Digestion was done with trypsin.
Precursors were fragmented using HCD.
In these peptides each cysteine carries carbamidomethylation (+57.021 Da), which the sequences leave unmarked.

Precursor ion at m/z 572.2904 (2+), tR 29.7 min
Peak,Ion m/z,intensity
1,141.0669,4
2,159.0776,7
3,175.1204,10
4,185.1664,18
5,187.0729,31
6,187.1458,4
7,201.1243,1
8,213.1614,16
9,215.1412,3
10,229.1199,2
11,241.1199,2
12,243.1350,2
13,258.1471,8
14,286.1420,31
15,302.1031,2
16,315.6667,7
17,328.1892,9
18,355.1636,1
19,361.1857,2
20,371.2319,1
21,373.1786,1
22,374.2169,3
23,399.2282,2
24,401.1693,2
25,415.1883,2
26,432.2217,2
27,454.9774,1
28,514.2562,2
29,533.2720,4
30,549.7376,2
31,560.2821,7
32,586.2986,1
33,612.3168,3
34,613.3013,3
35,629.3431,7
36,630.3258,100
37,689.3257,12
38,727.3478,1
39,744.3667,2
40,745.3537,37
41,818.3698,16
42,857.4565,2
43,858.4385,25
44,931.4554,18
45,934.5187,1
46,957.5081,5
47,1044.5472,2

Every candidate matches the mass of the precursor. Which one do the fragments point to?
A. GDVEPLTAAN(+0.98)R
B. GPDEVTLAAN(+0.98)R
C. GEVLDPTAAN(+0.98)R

Choice C, GEVLDPTAAN(+0.98)R. Matches (b and y ions) = 5 for A, 3 for B and 14 for C.

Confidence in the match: confident, 99%
Annotated peaks:
- 159.0776: a2
- 175.1204: y1
- 185.1664: internal-VL-CO
- 187.0729: b2
- 201.1243: internal-EV-CO
- 213.1614: internal-VL
- 229.1199: internal-EV
- 258.1471: a3
- 286.1420: b3
- 315.6667: y6^2
- 328.1892: internal-VLD
- 361.1857: y3
- 371.2319: a4
- 373.1786: y7^2
- 399.2282: b4
- 432.2217: y4
- 514.2562: b5
- 533.2720: y5
- 612.3168: y6-H2O
- 613.3013: y6-NH3
- 630.3258: y6
- 727.3478: y7-H2O
- 745.3537: y7
- 858.4385: y8
- 957.5081: y9